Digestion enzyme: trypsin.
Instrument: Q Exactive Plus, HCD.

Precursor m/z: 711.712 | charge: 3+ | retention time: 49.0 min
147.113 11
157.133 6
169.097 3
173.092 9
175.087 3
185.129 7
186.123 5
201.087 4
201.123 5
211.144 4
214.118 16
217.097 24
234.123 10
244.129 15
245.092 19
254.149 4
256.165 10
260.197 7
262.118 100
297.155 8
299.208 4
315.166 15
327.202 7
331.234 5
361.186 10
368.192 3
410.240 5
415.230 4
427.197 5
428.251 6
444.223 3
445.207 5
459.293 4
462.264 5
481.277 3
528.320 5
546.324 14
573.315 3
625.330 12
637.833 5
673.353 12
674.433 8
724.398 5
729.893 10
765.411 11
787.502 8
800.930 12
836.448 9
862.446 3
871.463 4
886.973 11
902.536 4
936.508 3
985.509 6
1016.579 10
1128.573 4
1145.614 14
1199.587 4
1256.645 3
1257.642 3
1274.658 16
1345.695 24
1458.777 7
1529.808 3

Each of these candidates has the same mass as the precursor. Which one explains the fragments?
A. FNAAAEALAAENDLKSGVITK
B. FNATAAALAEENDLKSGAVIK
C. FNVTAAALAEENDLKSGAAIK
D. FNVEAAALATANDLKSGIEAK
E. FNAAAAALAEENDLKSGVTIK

C, namely FNVTAAALAEENDLKSGAAIK. Number of matched b and y ions: 3 for A, 4 for B, 24 for C, 9 for D and 4 for E.

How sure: 99%
Fragment annotation: 147.113 y1; 260.197 y2; 331.234 y3; 459.293 y5; 546.324 y6; 787.502 y8; 902.536 y9; 1016.579 y10; 1145.614 y11; 573.315 y11^2; 1274.658 y12; 637.833 y12^2; 1345.695 y13; 673.353 y13^2; 1458.777 y14; 729.893 y14^2; 1529.808 y15; 765.411 y15^2; 800.930 y16^2; 836.448 y17^2; 886.973 y18^2; 936.508 y19^2; 262.118 b2; 361.186 b3; 1256.645 y12-H2O; 1257.642 y12-NH3; 245.092 b2-NH3; 444.223 b4-H2O; 445.207 b4-NH3; 234.123 a2; 157.133 int AL-CO; 173.092 int TA; 185.129 int AL; 186.123 int NV-CO; 201.087 int AE; 201.123 int VT; 214.118 int NV; 244.129 int TAA; 256.165 int AAL; 297.155 int NVT-H2O; 315.166 int NVT; 327.202 int AAAL